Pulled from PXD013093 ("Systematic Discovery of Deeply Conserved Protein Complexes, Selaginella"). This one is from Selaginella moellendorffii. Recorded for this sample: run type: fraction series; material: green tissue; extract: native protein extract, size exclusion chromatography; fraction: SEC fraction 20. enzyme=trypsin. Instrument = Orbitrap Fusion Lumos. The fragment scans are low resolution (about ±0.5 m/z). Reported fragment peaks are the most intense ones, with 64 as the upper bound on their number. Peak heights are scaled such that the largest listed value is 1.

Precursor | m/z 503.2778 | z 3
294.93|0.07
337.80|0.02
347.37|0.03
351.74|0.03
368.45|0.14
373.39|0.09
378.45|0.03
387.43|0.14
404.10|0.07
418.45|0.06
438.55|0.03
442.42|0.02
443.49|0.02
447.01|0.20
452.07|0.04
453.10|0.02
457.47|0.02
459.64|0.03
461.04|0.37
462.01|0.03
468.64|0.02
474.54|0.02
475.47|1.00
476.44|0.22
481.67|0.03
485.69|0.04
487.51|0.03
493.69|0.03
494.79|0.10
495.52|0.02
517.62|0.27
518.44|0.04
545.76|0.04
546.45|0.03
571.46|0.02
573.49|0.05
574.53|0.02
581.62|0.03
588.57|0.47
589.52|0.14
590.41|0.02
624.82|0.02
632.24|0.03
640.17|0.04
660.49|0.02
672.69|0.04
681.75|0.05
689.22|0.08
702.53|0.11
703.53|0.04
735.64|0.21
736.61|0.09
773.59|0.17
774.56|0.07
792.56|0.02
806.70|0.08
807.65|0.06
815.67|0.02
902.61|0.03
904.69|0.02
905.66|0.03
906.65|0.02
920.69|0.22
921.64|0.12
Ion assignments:
* 347.37 = y3
* 418.45 = y4
* 475.47 = y5
* 588.57 = y6
* 735.64 = y7
* 368.45 = y7²⁺
* 806.70 = y8
* 404.10 = y8²⁺
* 468.64 = y9²⁺
* 689.22 = y13²⁺
* 573.49 = b5
* 702.53 = b6
* 773.59 = b7
* 387.43 = b7²⁺
* 920.69 = b8
* 461.04 = b8²⁺
* 517.62 = b9²⁺
* 581.62 = b11²⁺
* 457.47 = y5-H2O
* 902.61 = b8-H2O
* 476.44 = y5+i
* 574.53 = b5+i
* 589.52 = y6+i
* 703.53 = b6+i
* 736.61 = y7+i
* 774.56 = b7+i
* 921.64 = b8+i
Best match: MKEIAEAFLGATVK - confident, 99%
Elemental formula: C68H114N16O20S; Calculated mass: 1506.8116 Da; Share of listed intensity explained: 75%; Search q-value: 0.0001; Precursor neutral mass: 1506.812 Da